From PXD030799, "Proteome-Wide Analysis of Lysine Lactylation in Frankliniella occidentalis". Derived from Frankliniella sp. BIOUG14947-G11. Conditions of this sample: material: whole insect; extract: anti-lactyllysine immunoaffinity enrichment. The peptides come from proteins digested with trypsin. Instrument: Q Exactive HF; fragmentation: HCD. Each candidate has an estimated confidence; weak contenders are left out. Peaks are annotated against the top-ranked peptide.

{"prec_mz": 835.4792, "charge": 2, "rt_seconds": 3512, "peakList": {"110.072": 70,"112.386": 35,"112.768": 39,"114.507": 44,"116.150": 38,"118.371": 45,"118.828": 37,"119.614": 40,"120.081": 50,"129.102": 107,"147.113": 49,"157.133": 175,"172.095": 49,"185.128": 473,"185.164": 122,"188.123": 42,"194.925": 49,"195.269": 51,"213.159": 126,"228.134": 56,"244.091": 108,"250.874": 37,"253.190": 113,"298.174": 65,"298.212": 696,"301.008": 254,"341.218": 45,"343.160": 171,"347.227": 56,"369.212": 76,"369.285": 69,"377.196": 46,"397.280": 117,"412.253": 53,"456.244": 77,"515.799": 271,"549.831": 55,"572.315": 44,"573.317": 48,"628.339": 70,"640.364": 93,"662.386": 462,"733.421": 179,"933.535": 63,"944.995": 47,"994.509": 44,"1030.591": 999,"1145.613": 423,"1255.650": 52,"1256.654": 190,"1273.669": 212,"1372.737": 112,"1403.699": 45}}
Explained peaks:
Imm-F 120.081
y1-H2O 129.102
y1 147.113
a2 157.133
b2 185.128
LV-CO internal 185.164
LV internal 213.159
VQ internal 228.134
QD internal 244.091
PK[Lactyl] internal 298.174
b3 298.212
LVQ internal 341.218
VQD internal 343.160
y3 347.227
PK[Lactyl]A internal 369.212
a4 369.285
b4 397.280
LVQD internal 456.244
y9(2+) 515.799
y10(2+) 573.317
y11-H2O(2+) 628.339
b6 640.364
y6 662.386
y7 733.421
y8 933.535
y9 1030.591
y10 1145.613
y11-NH3 1256.654
y11 1273.669
y12 1372.737
Rank 1: AILVQDPK[Lactyl]APAFSLK
Probability correct: 90%
Competing matches: nothing close
Calculated mass: 1668.9451 Da; Matched intensity: 81%; Bond coverage: 10 of 14; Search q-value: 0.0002; From protein: Fatty acid synthase (LOC127751615, A0A9C6X906); Position in protein: 1374-1388; Precursor neutral mass: 1668.944 Da